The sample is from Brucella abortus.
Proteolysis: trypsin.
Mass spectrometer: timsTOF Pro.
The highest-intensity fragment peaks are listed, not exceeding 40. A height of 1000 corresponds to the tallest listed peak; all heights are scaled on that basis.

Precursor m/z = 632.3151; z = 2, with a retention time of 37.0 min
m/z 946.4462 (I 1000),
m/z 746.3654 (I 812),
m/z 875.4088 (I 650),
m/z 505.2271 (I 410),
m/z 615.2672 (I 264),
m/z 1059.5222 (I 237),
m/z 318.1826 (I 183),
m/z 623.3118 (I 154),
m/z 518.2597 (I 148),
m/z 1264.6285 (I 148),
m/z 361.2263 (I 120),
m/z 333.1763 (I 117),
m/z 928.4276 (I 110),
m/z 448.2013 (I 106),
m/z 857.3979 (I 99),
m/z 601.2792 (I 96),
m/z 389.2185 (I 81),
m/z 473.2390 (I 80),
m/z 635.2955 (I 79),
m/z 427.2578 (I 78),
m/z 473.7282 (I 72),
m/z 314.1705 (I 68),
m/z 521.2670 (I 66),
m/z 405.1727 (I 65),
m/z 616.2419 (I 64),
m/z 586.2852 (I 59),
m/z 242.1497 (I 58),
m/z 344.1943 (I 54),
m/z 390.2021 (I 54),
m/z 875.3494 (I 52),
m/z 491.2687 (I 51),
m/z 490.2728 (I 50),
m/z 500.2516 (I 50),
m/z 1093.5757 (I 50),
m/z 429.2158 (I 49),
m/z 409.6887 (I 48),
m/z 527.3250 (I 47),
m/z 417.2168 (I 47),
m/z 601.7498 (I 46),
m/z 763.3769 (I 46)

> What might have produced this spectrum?
GFLAELQGDADK
Confidence in the match: 0.99

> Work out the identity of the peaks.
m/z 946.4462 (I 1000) [y9],
m/z 746.3654 (I 812) [y7],
m/z 875.4088 (I 650) [y8],
m/z 505.2271 (I 410) [y5],
m/z 615.2672 (I 264) [y6-18],
m/z 1059.5222 (I 237) [y10],
m/z 318.1826 (I 183) [b3],
m/z 623.3118 (I 154) [parent-18^2+],
m/z 518.2597 (I 148) [b5],
m/z 1264.6285 (I 148) [n/a],
m/z 361.2263 (I 120) [n/a],
m/z 333.1763 (I 117) [y3],
m/z 928.4276 (I 110) [y9-18],
m/z 448.2013 (I 106) [y4],
m/z 857.3979 (I 99) [y8-18],
m/z 601.2792 (I 96) [n/a],
m/z 389.2185 (I 81) [b4],
m/z 473.2390 (I 80) [n/a],
m/z 635.2955 (I 79) [n/a],
m/z 427.2578 (I 78) [LAEL internal],
m/z 473.7282 (I 72) [y9^2+],
m/z 314.1705 (I 68) [LAE internal],
m/z 521.2670 (I 66) [y10-18^2+],
m/z 405.1727 (I 65) [n/a],
m/z 616.2419 (I 64) [n/a],
m/z 586.2852 (I 59) [n/a],
m/z 242.1497 (I 58) [LQ internal],
m/z 344.1943 (I 54) [n/a],
m/z 390.2021 (I 54) [n/a],
m/z 875.3494 (I 52) [n/a],
m/z 491.2687 (I 51) [n/a],
m/z 490.2728 (I 50) [n/a],
m/z 500.2516 (I 50) [b5-18],
m/z 1093.5757 (I 50) [n/a],
m/z 429.2158 (I 49) [n/a],
m/z 409.6887 (I 48) [n/a],
m/z 527.3250 (I 47) [n/a],
m/z 417.2168 (I 47) [n/a],
m/z 601.7498 (I 46) [n/a],
m/z 763.3769 (I 46) [n/a]